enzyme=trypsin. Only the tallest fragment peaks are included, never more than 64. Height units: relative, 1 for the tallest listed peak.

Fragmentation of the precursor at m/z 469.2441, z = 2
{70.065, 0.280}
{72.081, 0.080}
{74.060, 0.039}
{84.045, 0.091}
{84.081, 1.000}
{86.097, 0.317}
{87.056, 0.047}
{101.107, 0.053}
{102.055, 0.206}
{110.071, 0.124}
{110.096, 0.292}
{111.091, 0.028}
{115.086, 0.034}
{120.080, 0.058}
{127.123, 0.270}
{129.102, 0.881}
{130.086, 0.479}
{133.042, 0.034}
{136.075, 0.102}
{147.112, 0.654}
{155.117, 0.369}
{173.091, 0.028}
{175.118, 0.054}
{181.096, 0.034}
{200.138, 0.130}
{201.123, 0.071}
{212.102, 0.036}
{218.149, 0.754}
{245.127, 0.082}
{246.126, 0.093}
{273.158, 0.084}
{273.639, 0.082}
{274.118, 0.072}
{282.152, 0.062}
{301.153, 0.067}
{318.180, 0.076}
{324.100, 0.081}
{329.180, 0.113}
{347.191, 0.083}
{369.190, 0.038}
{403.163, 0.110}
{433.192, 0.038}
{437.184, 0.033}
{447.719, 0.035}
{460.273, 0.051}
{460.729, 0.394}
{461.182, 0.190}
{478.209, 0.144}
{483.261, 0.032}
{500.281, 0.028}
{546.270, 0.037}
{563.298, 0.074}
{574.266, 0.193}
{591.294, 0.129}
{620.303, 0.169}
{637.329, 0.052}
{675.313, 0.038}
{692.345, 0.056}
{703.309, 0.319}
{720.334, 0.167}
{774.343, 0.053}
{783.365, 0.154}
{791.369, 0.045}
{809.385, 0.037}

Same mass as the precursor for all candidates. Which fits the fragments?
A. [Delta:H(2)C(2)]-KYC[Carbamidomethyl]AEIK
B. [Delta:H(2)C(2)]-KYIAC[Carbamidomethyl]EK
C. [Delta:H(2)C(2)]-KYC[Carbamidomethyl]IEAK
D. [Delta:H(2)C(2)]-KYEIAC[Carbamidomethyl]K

(C)

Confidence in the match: good
Explained peaks: 147.112: y1, 218.149: y2, 347.191: y3, 460.273: y4, 620.303: y5, 783.365: y6, 155.117: b1, 318.180: b2, 478.209: b3, 591.294: b4, 720.334: b5, 791.369: b6, 129.102: y1-H2O, 130.086: y1-NH3, 200.138: y2-H2O, 201.123: y2-NH3, 329.180: y3-H2O, 301.153: b2-NH3, 461.182: b3-NH3, 574.266: b4-NH3, 703.309: b5-NH3, 774.343: b6-NH3, 127.123: a1, 563.298: a4, 460.729: precursor-NH3²⁺, 246.126: internal C[Carbamidomethyl]I-CO, 274.118: internal C[Carbamidomethyl]I, 324.100: internal YC[Carbamidomethyl], 403.163: internal C[Carbamidomethyl]IE, 437.184: internal YC[Carbamidomethyl]I, 84.045: imm E-H2O, 84.081: imm K-NH3, 86.097: imm L/I, 101.107: imm K, 102.055: imm E, 133.042: imm C(cam), 136.075: imm Y